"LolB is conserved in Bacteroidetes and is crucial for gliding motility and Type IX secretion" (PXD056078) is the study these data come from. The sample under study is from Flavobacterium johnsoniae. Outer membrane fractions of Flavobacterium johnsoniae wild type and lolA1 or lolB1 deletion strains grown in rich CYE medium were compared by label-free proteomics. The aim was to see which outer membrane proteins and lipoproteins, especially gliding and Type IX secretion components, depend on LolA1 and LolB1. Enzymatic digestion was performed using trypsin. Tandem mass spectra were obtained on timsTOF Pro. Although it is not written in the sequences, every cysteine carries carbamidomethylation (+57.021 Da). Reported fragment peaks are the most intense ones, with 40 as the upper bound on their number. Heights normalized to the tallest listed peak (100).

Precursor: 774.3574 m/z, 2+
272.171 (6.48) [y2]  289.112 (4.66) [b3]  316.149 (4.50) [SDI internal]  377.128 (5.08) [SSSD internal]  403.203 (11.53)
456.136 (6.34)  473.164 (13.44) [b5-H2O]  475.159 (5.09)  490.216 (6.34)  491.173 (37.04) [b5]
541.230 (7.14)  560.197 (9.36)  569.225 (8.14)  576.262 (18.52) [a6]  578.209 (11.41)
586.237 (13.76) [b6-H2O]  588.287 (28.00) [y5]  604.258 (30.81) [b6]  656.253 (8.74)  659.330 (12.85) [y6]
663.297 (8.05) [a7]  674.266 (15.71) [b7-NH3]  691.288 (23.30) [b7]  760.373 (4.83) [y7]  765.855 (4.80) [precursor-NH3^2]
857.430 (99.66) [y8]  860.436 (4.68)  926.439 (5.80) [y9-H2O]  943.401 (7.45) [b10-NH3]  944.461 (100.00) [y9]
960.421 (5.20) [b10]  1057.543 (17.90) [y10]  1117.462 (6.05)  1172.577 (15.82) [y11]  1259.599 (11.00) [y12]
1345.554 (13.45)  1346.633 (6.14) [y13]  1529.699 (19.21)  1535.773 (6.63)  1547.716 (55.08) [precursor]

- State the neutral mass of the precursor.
  By the relation M = (m/z − 1.00728) × 2, M is 1546.700 Da.

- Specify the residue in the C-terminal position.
  Arginine, written R.

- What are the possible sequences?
  NSSSDISPTAGQMPR (99%)

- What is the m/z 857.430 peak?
  m/z 857.430 corresponds to y8, i.e. the last 8 residues (PTAGQMPR), charge 1+.

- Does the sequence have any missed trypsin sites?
  None were missed.

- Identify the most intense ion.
  You are looking at y9 at m/z 944.461, which corresponds to the last 9 residues (SPTAGQMPR), charge 1+.

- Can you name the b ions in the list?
  b3, b5, b6, b7 and b10.